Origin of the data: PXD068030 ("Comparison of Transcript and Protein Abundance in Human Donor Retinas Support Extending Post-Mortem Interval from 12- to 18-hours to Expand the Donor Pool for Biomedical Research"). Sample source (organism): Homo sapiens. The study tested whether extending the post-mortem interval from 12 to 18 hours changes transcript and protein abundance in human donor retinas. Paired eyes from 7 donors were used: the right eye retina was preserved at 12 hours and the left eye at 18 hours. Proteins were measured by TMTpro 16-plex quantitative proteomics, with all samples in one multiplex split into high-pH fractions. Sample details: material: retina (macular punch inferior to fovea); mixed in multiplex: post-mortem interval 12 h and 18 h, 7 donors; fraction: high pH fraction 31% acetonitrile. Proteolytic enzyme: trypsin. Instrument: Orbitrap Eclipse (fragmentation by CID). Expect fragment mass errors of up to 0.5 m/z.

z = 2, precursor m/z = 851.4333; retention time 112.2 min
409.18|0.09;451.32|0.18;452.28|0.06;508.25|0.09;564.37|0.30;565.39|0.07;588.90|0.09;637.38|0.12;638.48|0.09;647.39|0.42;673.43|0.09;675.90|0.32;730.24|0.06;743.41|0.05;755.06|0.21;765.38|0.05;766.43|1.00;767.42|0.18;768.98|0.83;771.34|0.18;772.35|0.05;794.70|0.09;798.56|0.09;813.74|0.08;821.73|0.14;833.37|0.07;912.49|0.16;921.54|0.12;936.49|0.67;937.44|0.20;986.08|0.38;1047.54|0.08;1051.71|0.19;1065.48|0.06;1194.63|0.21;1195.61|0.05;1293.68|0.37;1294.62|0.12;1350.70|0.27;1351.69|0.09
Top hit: [TMTpro]-QGFEPPSFVGWF
Posterior probability: 99%
Molecular formula: C78[13C]7H113N15[15N]2O20
Error: -0.2 ppm
Explained intensity: 44%
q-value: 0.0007
Peptide ends: one end was not made by the enzyme
Order not fixed by the main ion series: Q1-F3, P5-F8, W11-F12
What each peak is: {"b4": 766.43, "y8": 936.49, "b9": 1293.68, "b10": 1350.70, "b8": 1194.63, "y8 M+1": 937.44, "b4 M+1": 767.42, "b9 M+1": 1294.62, "b3": 637.38, "b10 M+1": 1351.69, "y3": 409.18, "y4": 508.25, "y9": 1065.48, "b8 M+1": 1195.61}